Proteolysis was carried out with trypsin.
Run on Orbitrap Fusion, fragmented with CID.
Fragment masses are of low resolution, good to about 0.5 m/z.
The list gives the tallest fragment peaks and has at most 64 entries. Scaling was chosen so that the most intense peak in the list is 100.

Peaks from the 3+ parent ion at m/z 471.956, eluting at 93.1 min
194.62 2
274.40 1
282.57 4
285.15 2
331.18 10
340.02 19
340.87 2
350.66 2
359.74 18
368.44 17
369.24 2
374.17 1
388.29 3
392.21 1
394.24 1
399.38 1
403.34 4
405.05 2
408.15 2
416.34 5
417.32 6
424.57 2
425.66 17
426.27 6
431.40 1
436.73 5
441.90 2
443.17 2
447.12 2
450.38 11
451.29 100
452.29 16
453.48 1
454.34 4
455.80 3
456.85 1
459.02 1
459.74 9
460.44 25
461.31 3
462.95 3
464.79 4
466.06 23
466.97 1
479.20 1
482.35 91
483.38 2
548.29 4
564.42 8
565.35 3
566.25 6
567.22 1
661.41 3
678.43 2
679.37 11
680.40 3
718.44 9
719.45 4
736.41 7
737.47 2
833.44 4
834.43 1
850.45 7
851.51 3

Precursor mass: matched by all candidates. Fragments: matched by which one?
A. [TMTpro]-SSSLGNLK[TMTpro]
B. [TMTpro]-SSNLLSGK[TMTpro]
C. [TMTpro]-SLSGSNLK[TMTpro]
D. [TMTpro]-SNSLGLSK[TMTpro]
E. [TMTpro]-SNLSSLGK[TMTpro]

It's A: [TMTpro]-SSSLGNLK[TMTpro]. How many b and y ions match? 13 for A, 3 for B, 8 for C, 3 for D and 3 for E.

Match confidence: near certain, 99%
Annotated peaks: {"451.29": "y1", "564.42": "y2", "368.44": "y4++", "566.25": "b3", "679.37": "b4", "736.41": "b5", "850.45": "b6", "425.66": "b6++", "482.35": "b7++", "548.29": "b3-H2O", "331.18": "b4-H2O++", "833.44": "b6-NH3", "340.02": "b4++ or y3++", "359.74": "b5-H2O++ or y4-NH3++", "459.74": "y6-NH3++ or y6-H2O++", "718.44": "b5-H2O or y4-NH3", "466.06": "parent-H2O+++", "452.29": "y1 M+1", "565.35": "y2 M+1", "567.22": "b3 M+1", "680.40": "b4 M+1", "737.47": "b5 M+1", "834.43": "b6-NH3 M+1", "851.51": "b6 M+1"}